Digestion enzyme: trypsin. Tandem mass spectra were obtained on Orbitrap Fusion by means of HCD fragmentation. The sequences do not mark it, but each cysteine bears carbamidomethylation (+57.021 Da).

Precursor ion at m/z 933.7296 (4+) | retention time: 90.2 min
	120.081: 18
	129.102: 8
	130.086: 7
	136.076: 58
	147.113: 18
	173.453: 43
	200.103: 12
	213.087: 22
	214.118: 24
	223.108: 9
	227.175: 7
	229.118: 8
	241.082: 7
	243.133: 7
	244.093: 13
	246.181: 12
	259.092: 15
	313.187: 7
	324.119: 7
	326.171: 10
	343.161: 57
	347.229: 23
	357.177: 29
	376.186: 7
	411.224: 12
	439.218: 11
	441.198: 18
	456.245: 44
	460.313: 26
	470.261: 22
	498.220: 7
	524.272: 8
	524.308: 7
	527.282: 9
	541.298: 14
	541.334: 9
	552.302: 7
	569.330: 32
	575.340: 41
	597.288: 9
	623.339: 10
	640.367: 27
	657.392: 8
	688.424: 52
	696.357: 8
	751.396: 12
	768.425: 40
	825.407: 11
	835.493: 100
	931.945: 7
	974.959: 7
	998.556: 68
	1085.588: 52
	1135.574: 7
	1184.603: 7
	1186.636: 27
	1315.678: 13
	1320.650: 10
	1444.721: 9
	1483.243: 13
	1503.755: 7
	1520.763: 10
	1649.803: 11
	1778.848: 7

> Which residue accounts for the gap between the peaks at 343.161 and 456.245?
The step is 113.084; leucine or isoleucine (L/I) has residue mass 113.084 and matches it.

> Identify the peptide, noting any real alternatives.
VNELLAQPDIDGVVITHGTDTVEETSYFLDLTVK (confident)

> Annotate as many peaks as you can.
120.081 (immonium F), 129.102 (y1-H2O+), 130.086 (y1-NH3+), 136.076 (immonium Y), 147.113 (y1+), 200.103 (internal AQ), 213.087 (internal PD), 214.118 (b2+), 227.175 (internal LL), 229.118 (internal DI), 241.082 (internal EE-H2O), 243.133 (internal EL), 244.093 (internal NE), 246.181 (y2+), 259.092 (internal EE), 313.187 (internal LAQ), 326.171 (internal PDI), 343.161 (b3+), 347.229 (y3+), 357.177 (internal NEL), 376.186 (internal FLD), 439.218 (b4-NH3+), 441.198 (internal PDID), 456.245 (b4+), 460.313 (y4+), 470.261 (internal NELL), 498.220 (internal PDIDG), 541.334 (a5+), 552.302 (b5-NH3+), 569.330 (b5+), 575.340 (y5+), 597.288 (internal PDIDGV), 623.339 (b6-NH3+), 640.367 (b6+), 688.424 (y6+), 751.396 (b7-NH3+), 768.425 (b7+), 835.493 (y7+), 998.556 (y8+), 1085.588 (y9+), 1184.603 (y21++), 1186.636 (y10+), 1315.678 (y11+), 1444.721 (y12+)

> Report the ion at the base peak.
The annotation at m/z 835.493 is y7+, which stands for the last 7 residues (FLDLTVK), charge 1+.